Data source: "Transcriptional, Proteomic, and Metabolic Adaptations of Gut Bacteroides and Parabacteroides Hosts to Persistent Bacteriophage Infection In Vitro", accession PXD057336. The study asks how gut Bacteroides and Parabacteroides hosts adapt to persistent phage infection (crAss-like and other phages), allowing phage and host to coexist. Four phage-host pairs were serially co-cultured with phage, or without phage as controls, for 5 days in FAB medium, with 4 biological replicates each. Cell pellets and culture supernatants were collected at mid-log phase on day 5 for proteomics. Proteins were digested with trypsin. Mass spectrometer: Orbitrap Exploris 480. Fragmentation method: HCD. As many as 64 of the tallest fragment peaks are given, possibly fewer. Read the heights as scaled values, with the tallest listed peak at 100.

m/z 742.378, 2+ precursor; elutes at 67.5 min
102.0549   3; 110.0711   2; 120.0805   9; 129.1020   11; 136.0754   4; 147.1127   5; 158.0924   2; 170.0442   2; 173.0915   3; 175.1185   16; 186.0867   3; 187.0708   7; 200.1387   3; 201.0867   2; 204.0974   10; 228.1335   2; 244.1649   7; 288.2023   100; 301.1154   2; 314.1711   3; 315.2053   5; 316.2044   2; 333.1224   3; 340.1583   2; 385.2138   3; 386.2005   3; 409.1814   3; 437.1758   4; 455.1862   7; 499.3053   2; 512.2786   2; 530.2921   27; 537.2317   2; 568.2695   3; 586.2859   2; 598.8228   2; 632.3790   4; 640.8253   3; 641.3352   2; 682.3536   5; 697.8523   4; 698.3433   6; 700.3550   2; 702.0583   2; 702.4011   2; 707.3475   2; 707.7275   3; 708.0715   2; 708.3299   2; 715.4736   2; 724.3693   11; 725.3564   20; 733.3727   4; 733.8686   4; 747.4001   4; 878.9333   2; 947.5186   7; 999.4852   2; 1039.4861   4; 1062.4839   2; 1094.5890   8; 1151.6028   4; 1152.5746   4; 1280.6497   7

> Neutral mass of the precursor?
Applying (m/z − 1.00728) × 2 yields 1482.741 Da.

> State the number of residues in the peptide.
A total of 13 residues.

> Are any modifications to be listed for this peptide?
No, nothing to report.

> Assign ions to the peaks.
204.0974 y2, 537.2317 y5, 632.3790 b5, 747.4001 b6, 947.5186 b8, 1094.5890 b9, 1151.6028 b10, 1280.6497 b11, 640.8253 b11²⁺, 697.8523 b12²⁺, 186.0867 y2-H2O, 187.0708 y2-NH3, 733.3727 prec-H2O²⁺, 733.8686 prec-NH3²⁺, 102.0549 immonium E, 120.0805 immonium F

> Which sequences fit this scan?
KKEFVDSLFGENA
Reliability: 0.99